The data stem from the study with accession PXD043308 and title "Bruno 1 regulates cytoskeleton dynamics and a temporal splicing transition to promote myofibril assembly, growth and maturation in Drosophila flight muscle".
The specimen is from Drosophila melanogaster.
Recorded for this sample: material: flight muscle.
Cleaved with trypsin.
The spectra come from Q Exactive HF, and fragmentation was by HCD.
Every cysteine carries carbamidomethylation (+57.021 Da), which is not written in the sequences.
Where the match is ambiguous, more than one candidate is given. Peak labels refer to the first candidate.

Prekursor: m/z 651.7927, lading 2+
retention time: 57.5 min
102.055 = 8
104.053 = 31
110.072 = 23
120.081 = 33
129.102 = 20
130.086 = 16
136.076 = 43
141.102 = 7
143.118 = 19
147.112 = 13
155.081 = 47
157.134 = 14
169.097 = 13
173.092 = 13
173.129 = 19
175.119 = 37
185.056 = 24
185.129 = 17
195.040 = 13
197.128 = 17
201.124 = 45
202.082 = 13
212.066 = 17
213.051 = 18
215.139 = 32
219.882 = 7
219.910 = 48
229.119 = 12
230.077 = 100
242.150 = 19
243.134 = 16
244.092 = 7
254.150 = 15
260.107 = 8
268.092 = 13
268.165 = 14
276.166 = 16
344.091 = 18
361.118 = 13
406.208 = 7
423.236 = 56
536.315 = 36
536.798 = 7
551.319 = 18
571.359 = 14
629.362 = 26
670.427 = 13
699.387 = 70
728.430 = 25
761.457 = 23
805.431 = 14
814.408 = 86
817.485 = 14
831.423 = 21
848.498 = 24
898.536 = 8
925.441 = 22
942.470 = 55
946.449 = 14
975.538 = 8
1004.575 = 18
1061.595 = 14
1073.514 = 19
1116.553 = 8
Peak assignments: 175.12 = y1+ +R; 276.17 = y2+ +T; 423.24 = y3+ +F; 536.32 = y4+ +I; 699.39 = y5+ +Y; 814.41 = y6+ +D; 942.47 = y7+ +Q; 1073.51 = y8+ +M; 230.08 = b2+ +DN; 361.12 = b3+ +M; 406.21 = y3-NH3+; 925.44 = y7-NH3+; 212.07 = b2-H2O+; 213.05 = b2-NH3+; 344.09 = b3-NH3+; 202.08 = a2+; 244.09 = int(QD); 260.11 = int(MQ); 104.05 = immonium M; 120.08 = immonium F; 136.08 = immonium Y
Best hit: DNMQDYIFTR 0.99
Modifications: none
Chemical formula: C56H83N15O19S
Calculated mass: 1301.5710 Da
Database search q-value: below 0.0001
Order not fixed by the main ion series: D1-N2